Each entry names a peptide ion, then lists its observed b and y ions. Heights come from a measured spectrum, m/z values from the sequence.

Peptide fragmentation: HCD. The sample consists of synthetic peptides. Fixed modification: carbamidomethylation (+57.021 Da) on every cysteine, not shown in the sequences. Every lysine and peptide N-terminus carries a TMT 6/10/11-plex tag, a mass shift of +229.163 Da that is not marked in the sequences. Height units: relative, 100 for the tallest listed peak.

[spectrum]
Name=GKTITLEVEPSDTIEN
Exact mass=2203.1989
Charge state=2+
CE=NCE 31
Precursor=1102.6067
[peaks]
[133.061,2.0] [y1],[262.103,3.0] [y2],[375.187,2.0] [y3],[650.916,28.0] [b8++],[715.437,100.0] [b9++],[763.963,12.0] [b10++],[775.347,28.0] [y7],[807.479,6.0] [b11++],
[858.581,7.0] [b4],[864.993,55.0] [b12++],[904.389,3.0] [y8],[915.517,45.0] [b13++],[959.629,6.0] [b5],[972.059,19.0] [b14++],[1036.580,30.0] [b15++],[1072.713,9.0] [b6],
[1201.756,14.0] [b7],[1300.824,12.0] [b8],[1429.867,33.0] [b9]

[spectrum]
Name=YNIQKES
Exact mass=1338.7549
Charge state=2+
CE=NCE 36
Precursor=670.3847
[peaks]
[393.234,78.0] [b1],[507.276,100.0] [b2],[553.342,53.0] [b5++],[592.350,100.0] [y3],[617.863,77.0] [b6++],[620.361,57.0] [b3],[720.409,71.0] [y4],[748.419,54.0] [b4],
[833.493,35.0] [y5],[947.536,73.0] [y6]

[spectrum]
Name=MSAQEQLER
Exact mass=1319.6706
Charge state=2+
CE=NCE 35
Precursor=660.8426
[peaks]
[175.119,100.0] [y1],[304.162,7.0] [y2],[361.211,33.0] [b1],[417.246,5.0] [y3],[448.243,17.0] [b2],[519.280,24.0] [b3],[545.304,21.0] [y4],[647.338,28.0] [b4],
[674.347,4.0] [y5],[776.381,22.0] [b5],[802.405,3.0] [y6],[873.442,5.0] [y7],[904.440,18.0] [b6],[960.474,15.0] [y8],[1017.524,5.0] [b7],[1146.566,7.0] [b8]

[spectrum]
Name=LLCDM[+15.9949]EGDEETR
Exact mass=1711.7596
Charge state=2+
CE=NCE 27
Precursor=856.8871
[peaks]
[175.119,24.0] [y1],[276.167,40.0] [y2],[343.254,53.0] [b1],[405.209,18.0] [y3],[456.338,33.0] [b2],[534.252,100.0] [y4],[616.369,12.0] [b3],[649.279,4.0] [y5],
[706.300,31.0] [y6],[731.396,90.0] [b4],[835.343,13.0] [y7],[878.431,6.0] [b5],[982.378,34.0] [y8],[1007.474,12.0] [b6],[1064.495,2.0] [b7],[1097.405,4.0] [y9],
[1179.522,26.0] [b8],[1257.436,10.0] [y10],[1308.565,6.0] [b9],[1370.520,9.0] [y11],[1437.608,10.0] [b10],[1538.655,3.0] [b11]

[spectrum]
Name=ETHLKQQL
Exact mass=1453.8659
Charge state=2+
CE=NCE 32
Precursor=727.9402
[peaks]
[359.213,33.3] [b1],[460.260,33.3] [b2],[534.334,66.7] [b5++],[597.319,33.3] [b3],[598.364,66.7] [b6++],[662.393,100.0] [b7++],[710.403,33.3] [b4],[745.477,50.0] [y4],
[858.561,16.7] [y5],[995.620,16.7] [y6],[1096.668,33.3] [y7]

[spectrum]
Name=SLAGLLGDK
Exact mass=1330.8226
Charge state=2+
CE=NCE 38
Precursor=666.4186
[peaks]
[317.202,55.0] [b1],[376.276,100.0] [y1],[430.286,36.0] [b2],[491.303,8.0] [y2],[501.323,26.0] [b3],[548.324,29.0] [y3],[558.345,24.0] [b4],[661.408,18.0] [y4],
[671.429,25.0] [b5],[774.492,5.0] [y5],[784.513,12.0] [b6],[831.514,16.0] [y6],[841.534,3.0] [b7],[902.551,14.0] [y7],[956.561,18.0] [b8],[1015.635,6.0] [y8]

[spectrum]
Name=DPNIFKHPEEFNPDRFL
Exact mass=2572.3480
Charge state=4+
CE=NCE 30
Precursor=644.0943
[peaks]
[345.197,16.7] [b1],[435.271,11.1] [y3],[437.592,16.7] [b7+++],[512.957,16.7] [b9+++],[555.972,22.2] [b10+++],[556.293,22.2] [b3],[587.355,44.4] [b6++],[604.994,11.1] [b11+++],
[632.304,44.4] [y10++],[643.009,27.8] [b12+++],[647.351,33.3] [y5],[655.885,100.0] [b7++],[669.377,5.6] [b4],[713.702,5.6] [b14+++],[743.727,11.1] [y16+++],[761.394,11.1] [y6],
[908.462,11.1] [y7],[1037.505,11.1] [y8],[1263.600,11.1] [y10]

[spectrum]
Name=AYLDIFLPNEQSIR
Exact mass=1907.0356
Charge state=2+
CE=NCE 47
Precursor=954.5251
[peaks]
[175.119,37.0] [y1],[288.203,7.0] [y2],[301.207,75.0] [b1],[375.235,6.0] [y3],[464.271,36.0] [b2],[503.294,12.0] [y4],[577.355,12.0] [b3],[632.336,3.0] [y5],
[692.382,100.0] [b4],[746.379,2.0] [y6],[805.466,19.0] [b5],[843.432,10.0] [y7],[952.534,9.0] [b6],[956.516,3.0] [y8],[1065.618,1.0] [b7],[1103.584,2.0] [y9],
[1216.668,7.0] [y10]

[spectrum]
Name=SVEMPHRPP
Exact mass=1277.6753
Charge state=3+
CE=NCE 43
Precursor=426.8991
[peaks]
[116.071,5.0] [y1],[213.123,28.0] [y2],[253.645,18.0] [y4++],[302.172,5.0] [y5++],[317.202,78.0] [b1],[369.224,22.0] [y3],[416.271,89.0] [b2],[506.283,40.0] [y4],
[545.313,100.0] [b3],[603.336,35.0] [y5],[676.354,8.0] [b4],[734.377,2.0] [y6]

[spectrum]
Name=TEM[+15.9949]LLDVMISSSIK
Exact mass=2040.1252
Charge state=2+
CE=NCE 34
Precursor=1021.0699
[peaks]
[331.218,21.0] [b1],[376.276,100.0] [y1],[460.260,40.0] [b2],[489.360,21.0] [y2],[576.392,25.0] [y3],[607.296,14.0] [b3],[663.424,26.0] [y4],[720.380,19.0] [b4],
[750.456,59.0] [y5],[833.464,19.0] [b5],[863.540,29.0] [y6],[948.491,40.0] [b6],[994.580,39.0] [y7],[1047.559,19.0] [b7],[1093.649,47.0] [y8],[1178.600,15.0] [b8],
[1208.676,28.0] [y9],[1291.684,9.0] [b9],[1321.760,11.0] [y10],[1434.844,6.0] [y11]

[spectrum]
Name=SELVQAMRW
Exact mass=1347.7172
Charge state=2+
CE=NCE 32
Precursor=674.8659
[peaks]
[205.097,31.0] [y1],[317.202,16.0] [b1],[446.245,57.0] [b2],[559.329,100.0] [b3],[563.276,10.0] [y4],[572.821,83.0] [b8++],[658.397,88.0] [b4],[691.334,20.0] [y5],
[786.456,69.0] [b5],[790.403,27.0] [y6],[857.493,79.0] [b6],[903.487,43.0] [y7],[988.534,32.0] [b7],[1032.530,33.0] [y8]